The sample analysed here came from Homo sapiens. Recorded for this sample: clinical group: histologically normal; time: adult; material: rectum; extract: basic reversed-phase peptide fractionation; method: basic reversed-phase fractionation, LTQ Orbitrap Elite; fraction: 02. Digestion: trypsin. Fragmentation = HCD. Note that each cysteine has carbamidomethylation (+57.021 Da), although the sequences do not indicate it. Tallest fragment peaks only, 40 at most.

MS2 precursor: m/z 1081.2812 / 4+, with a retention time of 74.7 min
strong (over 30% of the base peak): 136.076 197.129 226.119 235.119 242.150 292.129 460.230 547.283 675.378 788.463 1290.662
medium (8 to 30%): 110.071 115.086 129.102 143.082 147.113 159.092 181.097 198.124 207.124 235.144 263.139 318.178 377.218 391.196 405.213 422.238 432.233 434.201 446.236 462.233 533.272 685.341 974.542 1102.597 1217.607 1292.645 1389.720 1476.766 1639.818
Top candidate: AAVYQPQPHPQPPPYGHCVTDSGVVYSVGMQWLKTQGNK, good, 90%
Chemical formula: C194H289N53O56S2
Theoretical neutral mass: 4321.0837 Da
Matched intensity: 92%
Bonds covered: 17 of 38
Taxon: Homo sapiens
Fragment annotation: 110.071 = H immonium; 115.086 = a(2); 129.102 = y(1)-H2O; 136.076 = Y immonium; 143.082 = b(2); 147.113 = y(1); 159.092 = W immonium; 198.124 = int(QP-CO); 207.124 = int(PH-CO); 226.119 = int(QP); 235.119 = int(PH); 235.144 = int(VY-CO); 242.150 = b(3); 263.139 = int(VY); 292.129 = int(YQ); 318.178 = y(3); 377.218 = a(4); 391.196 = int(VYQ); 405.213 = b(4); 446.236 = y(4); 460.230 = int(PQPH); 462.233 = int(AVYQ); 533.272 = b(5); 547.283 = y(5); 675.378 = y(6); 685.341 = int(PQPHPQ); 788.463 = y(7); 974.542 = y(8); 1102.597 = y(9); 1217.607 = b(11); 1290.662 = y(11); 1389.720 = y(12); 1476.766 = y(13); 1639.818 = y(14)